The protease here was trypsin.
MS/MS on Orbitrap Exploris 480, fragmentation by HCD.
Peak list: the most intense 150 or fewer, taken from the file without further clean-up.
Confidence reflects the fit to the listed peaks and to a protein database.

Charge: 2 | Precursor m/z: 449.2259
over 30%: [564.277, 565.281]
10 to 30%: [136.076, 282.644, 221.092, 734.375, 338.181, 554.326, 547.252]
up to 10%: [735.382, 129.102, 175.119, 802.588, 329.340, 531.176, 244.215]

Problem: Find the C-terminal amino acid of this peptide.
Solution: Arginine, R.

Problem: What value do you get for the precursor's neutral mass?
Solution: Applying (m/z − 1.00728) × 2 yields 896.437 Da.

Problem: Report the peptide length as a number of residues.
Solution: The peptide is 7 residues long.

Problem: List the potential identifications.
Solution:
1. YGIPEYR 0.99

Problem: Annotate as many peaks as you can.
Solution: 175.119 (y1); 338.181 (y2); 564.277 (y4); 282.644 (y4(2+)); 734.375 (y6); 221.092 (b2); 547.252 (y4-17); 136.076 (immonium Y); 565.281 (y4+i); 735.382 (y6+i)

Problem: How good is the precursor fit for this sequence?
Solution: The calculated value is m/z 449.2269, and the resulting error is -2.2 ppm.

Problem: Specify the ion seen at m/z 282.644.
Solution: The ion y4(2+) accounts for m/z 282.644: the last 4 residues (PEYR), charge 2+.

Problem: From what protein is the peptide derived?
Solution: 4Fe-4S dicluster domain-containing protein (CPZ25_006590, A0A4P9C6H4), residues 233 to 239.